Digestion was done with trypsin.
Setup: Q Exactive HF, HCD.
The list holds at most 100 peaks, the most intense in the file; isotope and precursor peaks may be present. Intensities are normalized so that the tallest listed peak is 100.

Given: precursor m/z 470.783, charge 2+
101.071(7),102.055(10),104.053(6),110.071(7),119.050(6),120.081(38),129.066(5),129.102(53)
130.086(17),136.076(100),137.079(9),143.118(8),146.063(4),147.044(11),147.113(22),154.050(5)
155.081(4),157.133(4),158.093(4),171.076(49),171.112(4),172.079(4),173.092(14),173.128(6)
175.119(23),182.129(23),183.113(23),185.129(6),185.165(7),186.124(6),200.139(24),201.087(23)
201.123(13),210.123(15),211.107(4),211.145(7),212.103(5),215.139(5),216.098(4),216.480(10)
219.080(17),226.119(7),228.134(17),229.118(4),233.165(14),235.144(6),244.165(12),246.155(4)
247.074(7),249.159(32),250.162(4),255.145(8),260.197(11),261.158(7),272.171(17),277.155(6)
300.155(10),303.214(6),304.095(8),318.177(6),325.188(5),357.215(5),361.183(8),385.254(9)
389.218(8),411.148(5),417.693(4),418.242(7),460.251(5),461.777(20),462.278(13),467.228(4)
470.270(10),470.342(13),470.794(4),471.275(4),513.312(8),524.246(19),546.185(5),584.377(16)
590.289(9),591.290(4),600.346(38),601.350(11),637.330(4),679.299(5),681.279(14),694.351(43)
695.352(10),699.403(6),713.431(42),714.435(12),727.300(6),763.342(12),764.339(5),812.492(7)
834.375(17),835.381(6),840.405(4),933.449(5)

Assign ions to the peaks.
175.119 (y1), 272.171 (y2), 385.254 (y3), 513.312 (y4), 600.346 (y5), 713.431 (y6), 357.215 (y6²⁺), 812.492 (y7), 228.134 (b2), 158.093 (y1-NH3), 255.145 (y2-NH3), 210.123 (b2-H2O), 211.107 (b2-NH3), 101.071 (a1), 200.139 (a2), 461.777 (precursor-H2O²⁺), 462.278 (precursor-H2O²⁺ 13C), 601.350 (y5 13C), 714.435 (y6 13C)

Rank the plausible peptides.
#1 QVISQLPR, probability 0.99

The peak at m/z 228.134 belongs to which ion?
m/z 228.134 is labelled b2, which refers to the first 2 residues (QV), charge 1+.

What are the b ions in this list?
b2.